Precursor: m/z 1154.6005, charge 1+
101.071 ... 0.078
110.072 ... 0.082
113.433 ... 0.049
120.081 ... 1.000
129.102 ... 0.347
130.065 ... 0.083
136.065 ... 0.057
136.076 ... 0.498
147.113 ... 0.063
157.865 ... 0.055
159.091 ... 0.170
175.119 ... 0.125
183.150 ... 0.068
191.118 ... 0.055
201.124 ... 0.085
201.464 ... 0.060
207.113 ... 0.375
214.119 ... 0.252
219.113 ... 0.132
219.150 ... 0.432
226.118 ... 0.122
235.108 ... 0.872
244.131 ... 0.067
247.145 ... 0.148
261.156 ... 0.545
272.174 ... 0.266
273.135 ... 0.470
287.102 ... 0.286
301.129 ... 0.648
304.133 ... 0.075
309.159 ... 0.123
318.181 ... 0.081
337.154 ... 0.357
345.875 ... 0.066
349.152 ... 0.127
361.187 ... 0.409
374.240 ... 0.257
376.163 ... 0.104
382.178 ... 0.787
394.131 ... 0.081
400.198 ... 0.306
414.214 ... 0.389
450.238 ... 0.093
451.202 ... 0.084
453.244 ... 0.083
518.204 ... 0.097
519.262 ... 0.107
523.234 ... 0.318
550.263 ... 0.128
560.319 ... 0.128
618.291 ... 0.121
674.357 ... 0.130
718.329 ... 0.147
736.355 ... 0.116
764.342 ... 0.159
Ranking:
  YAFVNWINK [0.99]
Precursor mass error: +1.0 ppm
Matched intensity: 70%
Neutral mass: 1153.593 Da
Assigned peaks: {"120.081": "Imm-F", "235.108": "b2", "382.178": "b3", "301.129": "int. NW", "261.156": "y2", "136.076": "Imm-Y", "273.135": "int. NW-CO", "219.150": "int. FV-CO", "361.187": "int. FVN", "414.214": "int. NWI", "207.113": "a2", "129.102": "y1-H2O", "400.198": "int. VNW", "374.240": "y3", "214.119": "int. VN", "159.091": "Imm-W", "764.342": "b6-NH3", "247.145": "int. FV", "219.113": "int. AF", "674.357": "y5", "560.319": "y4", "318.181": "int. AFV", "147.113": "y1", "191.118": "int. AF-CO"}

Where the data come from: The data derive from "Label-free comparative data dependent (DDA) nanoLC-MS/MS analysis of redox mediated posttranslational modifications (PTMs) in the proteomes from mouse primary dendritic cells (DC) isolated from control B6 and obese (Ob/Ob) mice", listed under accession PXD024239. Source species: Mus musculus. Cleaved with trypsin. Mass spectrometer: Q Exactive HF.